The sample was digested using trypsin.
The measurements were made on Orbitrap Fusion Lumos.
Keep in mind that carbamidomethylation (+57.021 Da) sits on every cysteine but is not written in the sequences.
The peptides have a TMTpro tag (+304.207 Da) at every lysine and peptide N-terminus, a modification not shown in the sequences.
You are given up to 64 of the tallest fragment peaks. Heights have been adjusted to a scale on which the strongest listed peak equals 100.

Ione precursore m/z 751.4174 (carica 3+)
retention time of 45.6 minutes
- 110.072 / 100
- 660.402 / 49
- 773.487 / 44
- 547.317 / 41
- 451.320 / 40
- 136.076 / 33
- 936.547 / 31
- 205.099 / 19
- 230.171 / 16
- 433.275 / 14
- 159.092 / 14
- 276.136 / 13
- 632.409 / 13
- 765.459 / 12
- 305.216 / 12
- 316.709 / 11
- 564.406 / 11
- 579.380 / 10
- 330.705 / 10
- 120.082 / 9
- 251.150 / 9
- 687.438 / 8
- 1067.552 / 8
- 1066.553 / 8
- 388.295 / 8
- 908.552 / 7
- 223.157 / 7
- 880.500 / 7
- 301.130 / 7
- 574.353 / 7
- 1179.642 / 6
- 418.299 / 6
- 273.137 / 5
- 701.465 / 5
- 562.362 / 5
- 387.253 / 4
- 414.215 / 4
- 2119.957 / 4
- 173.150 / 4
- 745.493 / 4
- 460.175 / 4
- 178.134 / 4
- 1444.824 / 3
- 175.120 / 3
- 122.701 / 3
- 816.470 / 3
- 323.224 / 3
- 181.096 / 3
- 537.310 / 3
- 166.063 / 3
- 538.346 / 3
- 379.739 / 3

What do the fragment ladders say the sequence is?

For precursor m/z 751.4174 and charge 3+: neutral mass 2251.230 Da.

Beginning at water plus a proton (19.018), read the y ions from the C-terminus:
y1 451.320: +432.302 = K(+304.21)
y2 579.380: +128.060 = Q
y3 765.459: +186.079 = W
y(n) 1066.553: +301.094 = a gap (could be D + W, in either order)
y(n) 1179.642: +113.089 = L/I
MH+ exceeds the last y ion by 1072.60, corresponding to an unassigned stretch

Start at 1.007 (a proton) and follow the b series from the N-terminus:
b1 433.275: +432.268 = Q with the terminal +304.21
b2 547.317: +114.042 = N
b3 660.402: +113.085 = L/I
b4 773.487: +113.085 = L/I
b5 936.547: +163.060 = Y

Given the precursor mass, the b ion at 936.547 and the y ion at 1179.642 break bonds that are 137.06 apart: H

The steps fix QNLLYHL[301.094]WQK, where a mass stands for residues that they leave open. I and L are not distinguished.

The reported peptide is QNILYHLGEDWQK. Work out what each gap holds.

301.094: GED, 301.091 by calculation
Calculated mass 2251.225 Da; observed 2251.230 Da.

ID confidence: 99%
Interpreted peaks:
110.07	H immonium
660.40	b3
773.49	b4
547.32	b2
451.32	y1
136.08	Y immonium
936.55	b5
433.28	b1
159.09	W immonium
632.41	a3
765.46	y3
305.22	whole tag
579.38	y2
251.15	internal HL
1067.55	y6 isotope
1066.55	y6
908.55	a5
223.16	internal HL-CO
301.13	internal YH
1179.64	y7
273.14	internal YH-CO
414.22	internal LYH
745.49	a4
537.31	b6++